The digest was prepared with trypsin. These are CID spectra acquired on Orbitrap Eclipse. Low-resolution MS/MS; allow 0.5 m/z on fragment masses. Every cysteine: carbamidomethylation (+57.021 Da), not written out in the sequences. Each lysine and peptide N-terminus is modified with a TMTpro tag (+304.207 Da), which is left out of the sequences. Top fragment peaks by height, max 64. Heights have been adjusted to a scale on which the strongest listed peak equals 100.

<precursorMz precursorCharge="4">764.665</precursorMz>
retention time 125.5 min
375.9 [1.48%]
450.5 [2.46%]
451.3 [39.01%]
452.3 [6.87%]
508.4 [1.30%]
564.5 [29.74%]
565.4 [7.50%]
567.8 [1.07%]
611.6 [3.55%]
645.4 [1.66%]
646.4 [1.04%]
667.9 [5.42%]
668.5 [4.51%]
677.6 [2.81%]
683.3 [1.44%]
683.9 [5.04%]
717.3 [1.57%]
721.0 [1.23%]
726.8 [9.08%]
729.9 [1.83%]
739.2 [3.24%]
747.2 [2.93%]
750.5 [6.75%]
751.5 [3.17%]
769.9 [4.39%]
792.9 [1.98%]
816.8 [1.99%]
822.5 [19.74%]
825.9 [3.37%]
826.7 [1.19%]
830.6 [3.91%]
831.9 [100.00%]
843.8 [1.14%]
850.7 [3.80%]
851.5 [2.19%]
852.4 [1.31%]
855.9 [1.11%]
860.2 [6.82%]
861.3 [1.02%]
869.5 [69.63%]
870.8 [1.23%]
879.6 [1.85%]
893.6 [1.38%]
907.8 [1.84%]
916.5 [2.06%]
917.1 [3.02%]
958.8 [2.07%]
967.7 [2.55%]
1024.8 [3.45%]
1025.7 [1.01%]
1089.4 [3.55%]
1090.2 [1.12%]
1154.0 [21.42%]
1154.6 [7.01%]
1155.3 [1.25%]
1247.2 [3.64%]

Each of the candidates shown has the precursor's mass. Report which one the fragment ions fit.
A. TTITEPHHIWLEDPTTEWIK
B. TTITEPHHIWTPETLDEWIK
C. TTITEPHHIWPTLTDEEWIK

The answer is TTITEPHHIWPTLTDEEWIK, option C. A count of matched b and y ions gives 16 for A, 17 for B and 21 for C.

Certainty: confident
Annotated peaks:
- 831.9: b18+++
- 869.5: b19+++
- 451.3: y1
- 564.5: y2
- 1154.0: b17++
- 822.5: a5
- 726.8: b16+++
- 565.4: y2 iso1
- 452.3: y1 iso1
- 860.2: b12++
- 750.5: y3
- 667.9: b9++
- 1089.4: b16++
- 1024.8: b15++
- 751.5: y3 iso1
- 916.5: b13++